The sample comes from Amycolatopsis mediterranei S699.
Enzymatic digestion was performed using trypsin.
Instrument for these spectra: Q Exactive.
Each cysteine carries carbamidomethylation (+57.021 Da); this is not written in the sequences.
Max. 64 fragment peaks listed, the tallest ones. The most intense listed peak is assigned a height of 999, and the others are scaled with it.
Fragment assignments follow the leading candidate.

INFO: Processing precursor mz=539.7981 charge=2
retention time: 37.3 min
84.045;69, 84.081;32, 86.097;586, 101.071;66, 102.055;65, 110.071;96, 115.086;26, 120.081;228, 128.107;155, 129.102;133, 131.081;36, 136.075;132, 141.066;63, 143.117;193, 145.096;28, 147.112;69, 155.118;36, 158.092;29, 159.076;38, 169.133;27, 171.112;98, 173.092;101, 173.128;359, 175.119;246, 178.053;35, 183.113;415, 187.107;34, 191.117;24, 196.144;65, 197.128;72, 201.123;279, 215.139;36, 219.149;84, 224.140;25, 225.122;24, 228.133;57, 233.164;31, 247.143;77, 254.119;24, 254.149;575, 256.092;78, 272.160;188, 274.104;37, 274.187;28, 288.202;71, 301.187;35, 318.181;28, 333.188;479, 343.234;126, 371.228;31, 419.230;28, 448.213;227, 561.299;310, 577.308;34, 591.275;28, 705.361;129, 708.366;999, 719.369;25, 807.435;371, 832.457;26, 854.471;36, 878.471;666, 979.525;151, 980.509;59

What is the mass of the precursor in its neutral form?
Using (m/z − 1.00728) × 2, the mass is 1077.582 Da.

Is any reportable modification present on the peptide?
None to report.

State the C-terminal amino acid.
The residue is arginine (R).

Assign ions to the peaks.
175.119 is y1 +R; 333.188 is y3 +GT; 448.213 is y4 +D; 561.299 is y5 +I; 708.366 is y6 +F; 807.435 is y7 +V; 878.471 is y8 +A; 979.525 is y9 +T; 201.123 is b2 +VT; 272.160 is b3 +A; 371.228 is b4 +V; 158.092 is y1-NH3; 183.113 is b2-H2O; 254.149 is b3-H2O; 173.128 is a2; 343.234 is a4; 131.081 is int GT-CO; 141.066 is int GT-H2O; 143.117 is int AV-CO; 145.096 is int TA-CO; 159.076 is int GT; 171.112 is int AV; 173.092 is int TA; 219.149 is int VF-CO; 247.143 is int VF; 256.092 is int DGT-H2O; 274.104 is int DGT; 318.181 is int AVF; 419.230 is int TAVF; 86.097 is imm L/I; 120.081 is imm F

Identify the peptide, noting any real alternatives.
VTAVFIDGTR - very high, 99%

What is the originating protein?
Serine protease (RAM_05435, A0A9R0U6G6), residues 264 to 273.

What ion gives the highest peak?
The signal at m/z 708.366 corresponds to y6, namely the last 6 residues (FIDGTR), charge 1+.

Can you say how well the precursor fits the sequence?
m/z (calc) = 539.7982; error = -0.2 ppm.